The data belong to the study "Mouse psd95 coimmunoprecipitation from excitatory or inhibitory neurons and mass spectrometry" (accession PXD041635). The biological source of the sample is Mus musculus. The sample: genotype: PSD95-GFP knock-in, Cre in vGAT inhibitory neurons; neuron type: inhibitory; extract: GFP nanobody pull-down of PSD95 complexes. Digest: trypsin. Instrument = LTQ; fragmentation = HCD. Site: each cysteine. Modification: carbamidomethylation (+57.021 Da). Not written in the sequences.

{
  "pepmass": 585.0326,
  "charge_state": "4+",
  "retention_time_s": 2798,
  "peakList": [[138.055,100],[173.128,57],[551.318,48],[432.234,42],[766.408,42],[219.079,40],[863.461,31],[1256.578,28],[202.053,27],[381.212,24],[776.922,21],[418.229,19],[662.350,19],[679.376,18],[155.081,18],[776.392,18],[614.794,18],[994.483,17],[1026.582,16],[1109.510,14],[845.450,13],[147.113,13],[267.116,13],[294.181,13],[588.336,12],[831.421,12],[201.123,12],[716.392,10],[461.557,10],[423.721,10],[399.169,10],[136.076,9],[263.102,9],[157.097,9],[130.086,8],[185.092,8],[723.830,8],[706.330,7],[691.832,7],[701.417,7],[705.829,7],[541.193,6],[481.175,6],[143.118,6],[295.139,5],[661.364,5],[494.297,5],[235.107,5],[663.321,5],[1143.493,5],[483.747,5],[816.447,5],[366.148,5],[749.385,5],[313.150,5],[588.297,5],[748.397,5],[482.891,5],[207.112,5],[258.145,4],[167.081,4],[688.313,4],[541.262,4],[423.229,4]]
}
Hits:
  AM(+15.99)FDYDKSKDSGLPSQGLSFK (99%)
Protein: Disks large homolog 2 (Dlg2, Q91XM9)
Protein positions: 543-563
Identified fragments: 551.318: y5 | 432.234: y8^2+ | 766.408: y7 | 219.079: b2 | 863.461: y8 | 381.212: y3 | 662.350: y6-17 | 679.376: y6 | 155.081: b2-64 | 845.450: y8-18 | 147.113: y1 | 294.181: y2 | 423.721: y8-17^2+ | 136.076: immonium Y | 130.086: y1-17 | 541.193: int. FDYD | 481.175: b4 | 295.139: int. PSQ-18 | 661.364: y6-18 | 494.297: y4 | 366.148: b3 | 749.385: y7-17 | 313.150: int. PSQ | 748.397: y7-18 | 258.145: int. SGL | 423.229: y8-18^2+